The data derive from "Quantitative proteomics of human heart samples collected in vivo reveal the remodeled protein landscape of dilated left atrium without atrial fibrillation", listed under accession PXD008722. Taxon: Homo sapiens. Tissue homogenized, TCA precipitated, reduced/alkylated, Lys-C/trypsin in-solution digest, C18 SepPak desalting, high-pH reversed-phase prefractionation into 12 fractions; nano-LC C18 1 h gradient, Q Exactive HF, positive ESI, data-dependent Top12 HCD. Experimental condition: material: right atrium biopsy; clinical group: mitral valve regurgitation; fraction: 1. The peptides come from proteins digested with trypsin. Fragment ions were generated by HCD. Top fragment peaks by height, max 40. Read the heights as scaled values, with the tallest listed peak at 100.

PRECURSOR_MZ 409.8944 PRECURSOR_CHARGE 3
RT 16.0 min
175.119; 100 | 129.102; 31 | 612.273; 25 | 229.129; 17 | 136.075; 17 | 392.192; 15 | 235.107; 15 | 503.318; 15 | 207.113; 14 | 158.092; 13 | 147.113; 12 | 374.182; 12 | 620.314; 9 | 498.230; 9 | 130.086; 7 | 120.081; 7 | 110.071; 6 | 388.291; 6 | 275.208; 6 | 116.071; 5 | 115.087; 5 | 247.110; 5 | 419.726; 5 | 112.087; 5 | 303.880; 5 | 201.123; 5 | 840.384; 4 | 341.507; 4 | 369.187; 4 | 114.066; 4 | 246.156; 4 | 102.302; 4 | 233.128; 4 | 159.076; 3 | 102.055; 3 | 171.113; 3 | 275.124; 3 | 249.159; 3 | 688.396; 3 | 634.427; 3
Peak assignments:
| m/z | ion |
|---|---|
| 147.11 | y1 |
| 275.21 | y2 |
| 388.29 | y3 |
| 503.32 | y4 |
| 369.19 | b3 |
| 498.23 | b4 |
| 612.27 | b5 |
| 840.38 | b7 |
| 129.10 | y1-18 |
| 130.09 | y1-17 |
| 102.06 | immonium E |
| 112.09 | immonium R-17 |
Possible sequences:
1) [Gln->pyro-Glu]-QRTENIDIKK | almost certain
Modifications: cyclisation to pyroglutamate on the N-terminus
Monoisotopic mass: 1226.6619 Da
Precursor error: -0.4 ppm
Protein: Geranylgeranyl pyrophosphate synthase (GGPS1, O95749)
Location: 236-245
Species: Homo sapiens
Observed mass: 1226.661 Da
Order not shown by the fragments: Q1-T3